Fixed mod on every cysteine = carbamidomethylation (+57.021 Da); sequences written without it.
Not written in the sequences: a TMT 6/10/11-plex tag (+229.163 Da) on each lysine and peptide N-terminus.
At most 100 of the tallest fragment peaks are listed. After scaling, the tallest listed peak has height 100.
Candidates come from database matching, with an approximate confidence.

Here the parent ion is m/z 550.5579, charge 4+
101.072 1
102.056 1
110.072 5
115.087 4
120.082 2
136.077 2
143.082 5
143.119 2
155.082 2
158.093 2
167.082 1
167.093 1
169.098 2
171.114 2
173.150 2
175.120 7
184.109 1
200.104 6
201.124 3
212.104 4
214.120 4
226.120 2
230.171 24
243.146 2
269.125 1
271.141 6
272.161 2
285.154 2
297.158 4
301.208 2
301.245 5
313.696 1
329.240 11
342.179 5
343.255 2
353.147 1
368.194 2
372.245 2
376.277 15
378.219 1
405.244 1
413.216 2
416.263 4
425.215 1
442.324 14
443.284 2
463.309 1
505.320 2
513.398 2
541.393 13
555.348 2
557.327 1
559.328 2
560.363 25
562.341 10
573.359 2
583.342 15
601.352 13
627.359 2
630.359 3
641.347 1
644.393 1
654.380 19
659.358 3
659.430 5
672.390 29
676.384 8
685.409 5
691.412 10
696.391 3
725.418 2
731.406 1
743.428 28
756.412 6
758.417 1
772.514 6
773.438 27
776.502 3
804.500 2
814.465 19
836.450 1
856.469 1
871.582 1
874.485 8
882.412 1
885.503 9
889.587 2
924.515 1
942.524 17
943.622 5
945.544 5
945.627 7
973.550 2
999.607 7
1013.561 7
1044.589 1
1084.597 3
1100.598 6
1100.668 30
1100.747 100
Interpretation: AAAGTAAAAGAAAAVTPNGEK
Est. probability: 99%
Calculated monoisotopic mass: 2198.2061 Da
Error: -1.6 ppm
Protein match: Hypothetical membrane associated protein (H16_A2637, Q0K8F2)
Location: 41-61
Taxon: Cupriavidus necator
Order not fixed by the main ion series: G4-T5
Annotation:
102.056: E immonium
200.104: internal AAG
214.120: internal AAA
230.171: intact tag
269.125: internal PNG
271.141: internal AAAG
272.161: internal AVT
285.154: internal AAAA
301.208: b1
372.245: b2
376.277: y1
378.219: y5-H2O++
443.284: b3
505.320: y2
562.341: y3
573.359: a5
583.342: b5-H2O
601.352: b5
644.393: a6
654.380: b6-H2O
659.358: y4-NH3
672.390: b6
676.384: y4
725.418: b7-H2O
743.428: b7
756.412: y5-NH3
773.438: y5
814.465: b8
856.469: y6-H2O
874.485: y6
885.503: b9
924.515: b10-H2O
942.524: b10
973.550: y7
1013.561: b11
1044.589: y8
1084.597: b12

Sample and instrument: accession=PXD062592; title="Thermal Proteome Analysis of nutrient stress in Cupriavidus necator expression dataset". The biological source of the sample is Cupriavidus necator H16. The sample: strain: H16; material: cells. Digestion: trypsin. Measurements were performed with Q Exactive as the instrument. Multiply charged fragments may be listed at their singly charged m/z, since the data were charge-deconvoluted.